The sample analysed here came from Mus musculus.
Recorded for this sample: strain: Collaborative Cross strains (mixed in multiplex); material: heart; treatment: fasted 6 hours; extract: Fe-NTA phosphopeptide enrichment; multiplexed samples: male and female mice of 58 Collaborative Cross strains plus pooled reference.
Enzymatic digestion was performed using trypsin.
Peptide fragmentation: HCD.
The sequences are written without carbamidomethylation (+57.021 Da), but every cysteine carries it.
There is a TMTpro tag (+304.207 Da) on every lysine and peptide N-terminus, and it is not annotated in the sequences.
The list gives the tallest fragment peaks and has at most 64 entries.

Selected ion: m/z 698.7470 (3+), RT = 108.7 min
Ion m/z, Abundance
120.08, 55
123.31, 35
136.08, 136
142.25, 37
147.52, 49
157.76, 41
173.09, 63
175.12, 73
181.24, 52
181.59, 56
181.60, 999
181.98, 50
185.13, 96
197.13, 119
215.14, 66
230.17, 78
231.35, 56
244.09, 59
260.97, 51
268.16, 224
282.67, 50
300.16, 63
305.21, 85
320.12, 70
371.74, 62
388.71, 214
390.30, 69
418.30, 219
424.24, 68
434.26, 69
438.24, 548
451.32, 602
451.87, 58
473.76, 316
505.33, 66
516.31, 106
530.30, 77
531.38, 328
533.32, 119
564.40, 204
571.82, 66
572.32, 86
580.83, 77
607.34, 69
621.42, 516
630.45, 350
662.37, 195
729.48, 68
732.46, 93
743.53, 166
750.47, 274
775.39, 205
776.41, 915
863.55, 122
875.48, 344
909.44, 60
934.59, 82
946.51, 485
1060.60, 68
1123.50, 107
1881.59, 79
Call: EVENVAITALEGLK (0.99)
PTMs: only the fixed ones
Monoisotopic mass: 2093.2229 Da
Share of listed intensity explained: 45%
Backbone bonds with an ion: 12 of 13
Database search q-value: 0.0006
Protein's organism: Mus musculus
Neutral mass: 2093.219 Da
Order not shown by the fragments: I7-T8
Peak identities: 451.32 y(1), 564.40 y(2), 621.42 y(3), 750.47 y(4), 863.55 y(5), 934.59 y(6), 434.26 b(1), 533.32 b(2), 662.37 b(3), 776.41 b(4), 875.48 b(5), 946.51 b(6), 732.46 y(4)-H2O, 505.33 a(2), 173.09 int(TA), 185.13 int(AI), 197.13 int(IT-H2O), 215.14 int(IT), 244.09 int(EN), 300.16 int(LEG), 305.21 tag ion